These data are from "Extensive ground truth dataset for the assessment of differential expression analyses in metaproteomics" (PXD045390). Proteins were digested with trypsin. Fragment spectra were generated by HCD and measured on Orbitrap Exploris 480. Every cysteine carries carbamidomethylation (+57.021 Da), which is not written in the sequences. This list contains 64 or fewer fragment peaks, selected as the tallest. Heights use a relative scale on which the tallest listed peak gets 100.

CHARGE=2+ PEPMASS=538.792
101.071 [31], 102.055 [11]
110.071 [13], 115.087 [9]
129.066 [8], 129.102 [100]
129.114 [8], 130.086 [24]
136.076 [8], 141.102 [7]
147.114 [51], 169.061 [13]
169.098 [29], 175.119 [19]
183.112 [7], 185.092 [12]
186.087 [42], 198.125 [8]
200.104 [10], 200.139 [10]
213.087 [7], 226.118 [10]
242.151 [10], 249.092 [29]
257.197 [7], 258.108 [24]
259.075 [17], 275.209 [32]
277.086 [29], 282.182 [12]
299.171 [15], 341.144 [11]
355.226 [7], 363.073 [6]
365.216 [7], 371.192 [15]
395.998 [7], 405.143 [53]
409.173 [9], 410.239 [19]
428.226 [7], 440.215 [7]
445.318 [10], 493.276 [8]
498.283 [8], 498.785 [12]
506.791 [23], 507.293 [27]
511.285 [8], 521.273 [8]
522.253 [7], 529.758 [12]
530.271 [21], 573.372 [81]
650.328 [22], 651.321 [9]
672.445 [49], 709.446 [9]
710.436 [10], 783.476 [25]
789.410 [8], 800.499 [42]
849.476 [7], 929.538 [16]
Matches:
1. M(ox)EQVGAGIKK (very high, 99%)
PTMs: oxidation on M1
Intensity explained: 68%
Bond coverage: 7 of 9
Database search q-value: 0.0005
Observed mass: 1075.569 Da
Specificity: one end was not made by the enzyme
Residues whose order the peaks leave open: G5-A6, G7-I8
Fragment assignments: Imm-Q at 101.071, Imm-E at 102.055, int. GA at 129.066, y1-H2O at 129.102, y1-NH3 at 130.086, y1 at 147.114, int. GAG at 186.087, b2-CH4SO at 213.087, int. AGI at 242.151, a2 at 249.092, y2-H2O at 257.197, int. EQ at 258.108, b2-H2O at 259.075, y2 at 275.209, b2 at 277.086, int. GAGI at 299.171, b3-CH4SO at 341.144, b3 at 405.143, b4-CH4SO at 440.215, y4 at 445.318, precursor-CH4SO²⁺ at 506.791, precursor-CH4SO²⁺ isotope at 507.293, precursor-NH3²⁺ at 530.271, y6 at 573.372, y7 at 672.445, y8-NH3 at 783.476, y8 at 800.499, y9 at 929.538